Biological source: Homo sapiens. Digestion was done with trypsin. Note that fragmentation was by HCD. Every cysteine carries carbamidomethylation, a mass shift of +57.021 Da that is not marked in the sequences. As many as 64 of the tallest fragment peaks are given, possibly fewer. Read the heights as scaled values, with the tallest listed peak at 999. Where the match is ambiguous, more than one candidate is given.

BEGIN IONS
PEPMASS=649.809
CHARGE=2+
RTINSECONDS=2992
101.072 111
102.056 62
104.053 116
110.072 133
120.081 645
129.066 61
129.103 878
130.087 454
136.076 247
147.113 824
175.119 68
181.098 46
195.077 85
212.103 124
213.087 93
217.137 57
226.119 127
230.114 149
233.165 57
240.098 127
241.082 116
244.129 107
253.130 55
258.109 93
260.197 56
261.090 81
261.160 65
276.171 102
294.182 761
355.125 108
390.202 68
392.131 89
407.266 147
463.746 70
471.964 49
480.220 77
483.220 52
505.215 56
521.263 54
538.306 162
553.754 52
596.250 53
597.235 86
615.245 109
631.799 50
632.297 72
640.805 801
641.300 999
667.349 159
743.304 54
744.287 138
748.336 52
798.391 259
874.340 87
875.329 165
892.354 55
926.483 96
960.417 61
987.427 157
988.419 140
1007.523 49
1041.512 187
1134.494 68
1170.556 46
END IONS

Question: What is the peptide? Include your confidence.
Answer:
  QEDKMEMLFK, 99%

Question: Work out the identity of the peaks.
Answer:
precursor-17(2+) 641.30
y1-18 129.10
y1 147.11
precursor-18(2+) 640.81
y2 294.18
imm F 120.08
y1-17 130.09
y6 798.39
y8 1041.51
b7-17 875.33
y4 538.31
y5 667.35
b8-18 987.43
a2 230.11
y3 407.27
b8-17 988.42
b6-17 744.29
b2-18 240.10
imm M 104.05
b2-17 241.08
a1 101.07
b5-17 615.25
b3-18 355.13
internal DK 244.13
y2-18 276.17
y7 926.48
b2 258.11
internal MEM 392.13
b7-18 874.34
internal ME 261.09
y7(2+) 463.75
b9-18 1134.49
internal LF 261.16
imm E 102.06
internal LF-28 233.17
internal MEML 505.22
b7 892.35
y8(2+) 521.26
b6-18 743.30
b4-18 483.22
y9 1170.56

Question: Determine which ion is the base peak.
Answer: The peak at m/z 641.300 is precursor-17(2+): the whole peptide after loss of ammonia.